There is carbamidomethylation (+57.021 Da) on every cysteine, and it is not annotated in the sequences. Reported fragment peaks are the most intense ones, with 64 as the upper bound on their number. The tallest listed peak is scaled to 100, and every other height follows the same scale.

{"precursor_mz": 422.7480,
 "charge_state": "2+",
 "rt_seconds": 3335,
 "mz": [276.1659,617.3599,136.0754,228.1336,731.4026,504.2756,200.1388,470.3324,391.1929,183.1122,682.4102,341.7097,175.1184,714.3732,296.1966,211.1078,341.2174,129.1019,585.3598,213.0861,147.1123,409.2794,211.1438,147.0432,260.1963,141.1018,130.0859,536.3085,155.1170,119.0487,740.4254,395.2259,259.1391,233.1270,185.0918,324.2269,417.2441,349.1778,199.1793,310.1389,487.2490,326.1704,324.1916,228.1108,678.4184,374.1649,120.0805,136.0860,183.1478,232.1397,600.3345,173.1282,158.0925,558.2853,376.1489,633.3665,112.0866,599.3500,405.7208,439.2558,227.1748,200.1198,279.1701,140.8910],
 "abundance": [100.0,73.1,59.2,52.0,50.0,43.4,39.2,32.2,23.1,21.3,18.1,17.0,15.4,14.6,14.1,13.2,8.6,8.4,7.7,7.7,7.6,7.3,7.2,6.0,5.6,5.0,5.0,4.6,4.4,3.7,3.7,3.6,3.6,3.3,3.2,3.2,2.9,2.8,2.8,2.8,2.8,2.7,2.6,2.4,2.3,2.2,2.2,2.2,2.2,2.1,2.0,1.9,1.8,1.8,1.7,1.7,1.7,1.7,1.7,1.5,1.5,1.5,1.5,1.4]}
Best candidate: INLLDTR (prob. 0.99)
Mods: none
Chemical formula: C36H65N11O12
Error: +0.0 ppm
Share of listed intensity explained: 60%
Bond coverage: 6 of 6
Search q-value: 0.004
Residues the ladder does not order: none
Interpreted peaks: 175.1184 -> y1 | 276.1659 -> y2 | 391.1929 -> y3 | 504.2756 -> y4 | 617.3599 -> y5 | 731.4026 -> y6 | 228.1336 -> b2 | 341.2174 -> b3 | 158.0925 -> y1-NH3 | 259.1391 -> y2-NH3 | 374.1649 -> y3-NH3 | 487.2490 -> y4-NH3 | 599.3500 -> y5-H2O | 600.3345 -> y5-NH3 | 714.3732 -> y6-NH3 | 211.1078 -> b2-NH3 | 324.1916 -> b3-NH3 | 200.1388 -> a2 | 199.1793 -> int. LL-CO | 227.1748 -> int. LL | 112.0866 -> R-NH3 immonium
Likely also present: YPDPLIK [z=2] - 147.1123 -> y1 | 260.1963 -> y2 | 376.1489 -> b3 | 470.3324 -> y4 | 585.3598 -> y5 | 682.4102 -> y6

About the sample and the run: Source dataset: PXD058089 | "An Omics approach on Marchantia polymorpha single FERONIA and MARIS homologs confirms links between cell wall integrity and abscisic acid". The sample was taken from Marchantia polymorpha. The sample: run type: fraction series; material: thallus with rhizoids; pooled conditions: Tak-1, Tak-2, Mpfer-1, Mpmri-1; extract: strong cation exchange fractionation; fraction: SCX fraction 7. Digestion: trypsin. Instrument: Q Exactive Plus, HCD.